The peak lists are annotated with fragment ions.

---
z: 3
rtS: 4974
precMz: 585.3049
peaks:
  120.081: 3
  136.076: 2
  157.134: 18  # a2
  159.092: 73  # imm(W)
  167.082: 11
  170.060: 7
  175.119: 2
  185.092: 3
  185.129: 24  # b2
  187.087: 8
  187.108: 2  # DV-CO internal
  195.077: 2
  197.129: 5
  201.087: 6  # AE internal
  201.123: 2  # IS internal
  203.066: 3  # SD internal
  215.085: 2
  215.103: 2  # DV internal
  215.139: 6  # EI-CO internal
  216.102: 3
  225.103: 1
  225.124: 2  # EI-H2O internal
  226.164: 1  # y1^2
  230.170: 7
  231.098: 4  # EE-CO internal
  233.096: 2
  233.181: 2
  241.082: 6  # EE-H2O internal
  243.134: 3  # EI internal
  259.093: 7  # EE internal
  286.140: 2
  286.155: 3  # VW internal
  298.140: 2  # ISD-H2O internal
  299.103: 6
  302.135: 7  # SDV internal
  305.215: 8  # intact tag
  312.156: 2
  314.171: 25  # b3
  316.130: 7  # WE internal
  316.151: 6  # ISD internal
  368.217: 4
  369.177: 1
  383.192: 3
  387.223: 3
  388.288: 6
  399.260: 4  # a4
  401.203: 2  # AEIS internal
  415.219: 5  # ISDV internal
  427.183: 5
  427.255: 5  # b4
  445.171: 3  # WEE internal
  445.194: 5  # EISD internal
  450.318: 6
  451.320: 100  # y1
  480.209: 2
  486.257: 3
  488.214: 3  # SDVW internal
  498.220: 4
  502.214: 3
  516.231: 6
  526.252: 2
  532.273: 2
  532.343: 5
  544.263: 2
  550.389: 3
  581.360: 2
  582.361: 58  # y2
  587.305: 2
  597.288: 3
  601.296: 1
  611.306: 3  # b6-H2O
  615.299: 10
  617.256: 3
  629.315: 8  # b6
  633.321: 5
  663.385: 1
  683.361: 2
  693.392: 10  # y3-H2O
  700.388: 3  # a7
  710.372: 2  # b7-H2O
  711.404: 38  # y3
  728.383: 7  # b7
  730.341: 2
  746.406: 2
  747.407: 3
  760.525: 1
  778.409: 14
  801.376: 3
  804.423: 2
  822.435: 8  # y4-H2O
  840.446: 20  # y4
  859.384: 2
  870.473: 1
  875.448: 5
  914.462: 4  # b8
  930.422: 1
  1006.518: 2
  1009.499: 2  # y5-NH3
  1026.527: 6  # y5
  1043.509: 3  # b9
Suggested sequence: LAEISDVWEEMK(+304.21)
Confidence in the match: 99%
Modifications: a TMTpro tag on K12; Error: -0.0 ppm; Bond coverage: 9 of 11; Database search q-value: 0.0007; Organism: Rattus norvegicus; Observed mass: 1752.893 Da; Order taken from the database: L1-A2, S5-D6

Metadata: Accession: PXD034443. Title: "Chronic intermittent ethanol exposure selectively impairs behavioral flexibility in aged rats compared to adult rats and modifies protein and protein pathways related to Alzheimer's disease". The sample comes from Rattus norvegicus. Recorded for this sample: material: hippocampus; time: young adult (8 weeks old at start); tmt mix: ethanol gavage and water gavage rats; fraction: 15. The digest was prepared with trypsin. Spectra were acquired on Q Exactive HF.